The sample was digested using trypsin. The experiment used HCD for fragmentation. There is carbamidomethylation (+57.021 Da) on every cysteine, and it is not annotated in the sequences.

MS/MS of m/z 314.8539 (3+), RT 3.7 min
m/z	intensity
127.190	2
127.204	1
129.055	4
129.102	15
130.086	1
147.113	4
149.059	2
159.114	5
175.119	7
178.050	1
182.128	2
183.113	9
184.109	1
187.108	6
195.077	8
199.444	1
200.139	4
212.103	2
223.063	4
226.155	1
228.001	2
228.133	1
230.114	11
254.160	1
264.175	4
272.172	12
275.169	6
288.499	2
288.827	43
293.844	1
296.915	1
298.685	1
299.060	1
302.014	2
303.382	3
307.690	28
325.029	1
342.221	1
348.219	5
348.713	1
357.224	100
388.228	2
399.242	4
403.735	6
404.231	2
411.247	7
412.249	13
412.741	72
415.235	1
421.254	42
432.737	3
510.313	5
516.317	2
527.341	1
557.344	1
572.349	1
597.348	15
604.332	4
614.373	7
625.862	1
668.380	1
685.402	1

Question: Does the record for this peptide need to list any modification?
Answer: The answer is no.

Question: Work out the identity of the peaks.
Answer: 175.119 (y1+ +R), 272.172 (y2+ +P), 527.341 (y4+ +VR), 264.175 (y4++), 614.373 (y5+ +S), 307.690 (y5++), 357.224 (y6++ +V), 421.254 (y7++ +Q), 230.114 (b2+ +TQ), 254.160 (y2-H2O+), 411.247 (y3-NH3+), 510.313 (y4-NH3+), 597.348 (y5-NH3+), 298.685 (y5-H2O++), 348.219 (y6-H2O++), 348.713 (y6-NH3++), 412.249 (y7-H2O++), 412.741 (y7-NH3++), 212.103 (b2-H2O+), 159.114 (VS-CO internal), 187.108 (VS internal), 200.139 (QV-CO internal), 228.133 (QV internal)

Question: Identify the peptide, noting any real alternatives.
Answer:
- TQVSVRPR: 99%

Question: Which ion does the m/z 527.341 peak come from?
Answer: That's y4+ at m/z 527.341, in other words the last 4 residues (VRPR), charge 1+.